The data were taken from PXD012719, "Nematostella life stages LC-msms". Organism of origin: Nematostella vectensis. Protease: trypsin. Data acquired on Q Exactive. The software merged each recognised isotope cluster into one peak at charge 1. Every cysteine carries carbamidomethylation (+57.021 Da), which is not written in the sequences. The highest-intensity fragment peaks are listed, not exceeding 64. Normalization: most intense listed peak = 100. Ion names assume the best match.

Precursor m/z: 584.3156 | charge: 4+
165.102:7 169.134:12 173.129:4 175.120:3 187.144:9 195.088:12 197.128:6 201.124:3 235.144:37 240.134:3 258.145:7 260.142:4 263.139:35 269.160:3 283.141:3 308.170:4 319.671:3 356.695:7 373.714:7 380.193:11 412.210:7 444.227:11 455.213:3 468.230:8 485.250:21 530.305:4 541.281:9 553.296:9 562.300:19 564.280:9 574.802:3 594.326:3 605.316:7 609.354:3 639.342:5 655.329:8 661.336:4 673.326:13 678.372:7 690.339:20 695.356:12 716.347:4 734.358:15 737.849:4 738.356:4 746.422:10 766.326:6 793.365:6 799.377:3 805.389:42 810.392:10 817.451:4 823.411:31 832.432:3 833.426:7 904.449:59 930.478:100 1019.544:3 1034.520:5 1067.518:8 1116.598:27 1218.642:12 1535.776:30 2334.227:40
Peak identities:
609.354  y5
746.422  y6 +H
373.714  y6 2+
817.451  y7 +A
1019.544  y9 +TT
1116.598  y10 +P
594.326  y11 2+ +A
195.088  b2 +HG
308.170  b3 +L
678.372  b6 +KQN
468.230  b8 2+ +PC
1034.520  b9 +V
1218.642  b11 +LA
661.336  b6-NH3
2334.227  precursor
444.227  int(CVLA)
541.281  int(PCVLA)
Peptide call: HGLKQNPCVLAPTTAHVSLYK
Conf.: secure
Runners-up: none in contention
Mods: only the fixed ones | Theoretical neutral mass: 2333.2314 Da | Intensity explained: 21% | Bond coverage: 11 of 20 | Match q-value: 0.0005 | Observed mass: 2333.233 Da | Residues the ladder does not order: H1-G2, K4-N6, P7-C8, V17-K21